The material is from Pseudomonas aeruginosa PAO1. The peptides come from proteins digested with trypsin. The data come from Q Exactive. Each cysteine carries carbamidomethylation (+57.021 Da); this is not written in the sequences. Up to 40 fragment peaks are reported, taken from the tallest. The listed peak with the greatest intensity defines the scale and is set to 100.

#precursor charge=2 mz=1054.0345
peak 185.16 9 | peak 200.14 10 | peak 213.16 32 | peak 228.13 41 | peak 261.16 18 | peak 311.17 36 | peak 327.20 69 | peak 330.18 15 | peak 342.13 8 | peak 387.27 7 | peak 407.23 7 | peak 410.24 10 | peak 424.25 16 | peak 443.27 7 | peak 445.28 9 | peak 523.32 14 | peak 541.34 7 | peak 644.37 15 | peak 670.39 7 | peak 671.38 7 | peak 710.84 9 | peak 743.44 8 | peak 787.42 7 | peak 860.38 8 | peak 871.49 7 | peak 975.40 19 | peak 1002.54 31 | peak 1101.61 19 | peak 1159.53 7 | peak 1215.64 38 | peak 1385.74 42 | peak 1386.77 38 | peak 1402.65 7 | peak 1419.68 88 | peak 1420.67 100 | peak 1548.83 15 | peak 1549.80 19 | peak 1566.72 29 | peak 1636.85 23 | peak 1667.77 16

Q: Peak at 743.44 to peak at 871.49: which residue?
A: Taking the difference yields 128.05, in agreement with glutamine (Q), residue mass 128.06.

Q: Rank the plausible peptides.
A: LDNESYGINVMQVQEVLR
Probability: 90%
Competing matches: VLNLTFPEDYQNLDLANK, probability 10%
The evidence is split between these peptides.

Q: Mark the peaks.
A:
mz,ion
327.20,int INV
387.27,y3
644.37,y5
743.44,y6
871.49,y7
1002.54,y8
1101.61,y9
1215.64,y10
1385.74,y12
1548.83,y13

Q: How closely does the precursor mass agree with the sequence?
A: Error in ppm: +6.1 (calculated m/z 1054.0281).

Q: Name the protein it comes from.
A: Probable purine-binding chemotaxis protein (PA1464, G3XD72), residues 21 to 38.

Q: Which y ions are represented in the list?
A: y3, y5, y6, y7, y8, y9, y10, y12 and y13.